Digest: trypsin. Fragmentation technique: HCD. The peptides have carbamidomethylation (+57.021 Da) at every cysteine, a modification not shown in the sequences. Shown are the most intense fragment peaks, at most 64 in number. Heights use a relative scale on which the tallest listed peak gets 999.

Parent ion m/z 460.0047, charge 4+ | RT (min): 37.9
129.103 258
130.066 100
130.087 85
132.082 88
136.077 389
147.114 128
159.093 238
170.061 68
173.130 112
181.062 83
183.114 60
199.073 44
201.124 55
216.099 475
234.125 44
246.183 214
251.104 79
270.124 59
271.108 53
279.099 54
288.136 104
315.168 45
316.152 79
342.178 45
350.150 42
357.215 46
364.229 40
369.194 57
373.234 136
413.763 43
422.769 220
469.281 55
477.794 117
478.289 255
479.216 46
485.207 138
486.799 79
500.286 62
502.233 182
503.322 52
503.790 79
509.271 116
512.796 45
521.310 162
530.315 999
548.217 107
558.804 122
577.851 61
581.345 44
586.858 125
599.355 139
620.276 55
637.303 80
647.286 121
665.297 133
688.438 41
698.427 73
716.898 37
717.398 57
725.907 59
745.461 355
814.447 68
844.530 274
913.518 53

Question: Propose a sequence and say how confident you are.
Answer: WTVDYLSQVGGKKEVK (near certain)

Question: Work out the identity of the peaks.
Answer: 147.114 y1 | 246.183 y2 | 503.322 y4 | 688.438 y6 | 745.461 y7 | 373.234 y7(2+) | 844.530 y8 | 422.769 y8(2+) | 486.799 y9(2+) | 530.315 y10(2+) | 586.858 y11(2+) | 725.907 y13(2+) | 288.136 b2 | 502.233 b4 | 665.297 b5 | 129.103 y1-H2O | 130.087 y1-NH3 | 357.215 y3-H2O | 364.229 y7-H2O(2+) | 413.763 y8-H2O(2+) | 477.794 y9-H2O(2+) | 478.289 y9-NH3(2+) | 521.310 y10-H2O(2+) | 577.851 y11-H2O(2+) | 716.898 y13-H2O(2+) | 270.124 b2-H2O | 369.194 b3-H2O | 647.286 b5-H2O | 637.303 a5 | 173.130 int. TV-CO | 183.114 int. TV-H2O | 201.124 int. TV | 216.099 int. SQ | 251.104 int. DY-CO | 279.099 int. DY | 315.168 int. SQV | 316.152 int. TVD | 342.178 int. QVGG | 479.216 int. TVDY | 136.077 imm. Y | 159.093 imm. W | 717.398 y13-H2O(2+) iso1

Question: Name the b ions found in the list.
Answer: b2, b4 and b5.

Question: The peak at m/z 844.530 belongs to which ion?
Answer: That peak, m/z 844.530, is y8: the last 8 residues (VGGKKEVK), charge 1+.

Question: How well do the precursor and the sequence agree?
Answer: A theoretical m/z of 460.0018 puts the error at +6.3 ppm.

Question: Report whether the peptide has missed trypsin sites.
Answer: The count is 2, after K12 and K13.